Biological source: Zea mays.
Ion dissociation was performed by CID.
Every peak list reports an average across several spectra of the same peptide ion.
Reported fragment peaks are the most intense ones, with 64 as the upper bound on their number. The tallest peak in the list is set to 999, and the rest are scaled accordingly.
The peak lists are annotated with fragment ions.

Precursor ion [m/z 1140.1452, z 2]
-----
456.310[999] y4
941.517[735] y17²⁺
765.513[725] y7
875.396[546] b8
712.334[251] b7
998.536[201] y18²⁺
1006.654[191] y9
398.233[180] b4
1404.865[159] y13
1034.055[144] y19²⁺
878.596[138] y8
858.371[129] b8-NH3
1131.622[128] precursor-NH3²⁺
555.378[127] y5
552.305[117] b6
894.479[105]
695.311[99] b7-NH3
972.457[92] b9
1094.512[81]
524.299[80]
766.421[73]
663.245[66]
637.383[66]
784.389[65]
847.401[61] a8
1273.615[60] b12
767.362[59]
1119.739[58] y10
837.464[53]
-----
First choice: LVANPGC[Carbamidomethyl]YPTSIQLPLVPLVK (prob. 0.99)
Formula: C106H175N25O28S; Theoretical neutral mass: 2278.2759 Da; Matched intensity: 89%; Backbone bonds with an ion: 13 of 20; Order not shown by the fragments: L1-V2, P5-G6, T10-S11, P15-L16, P18-K21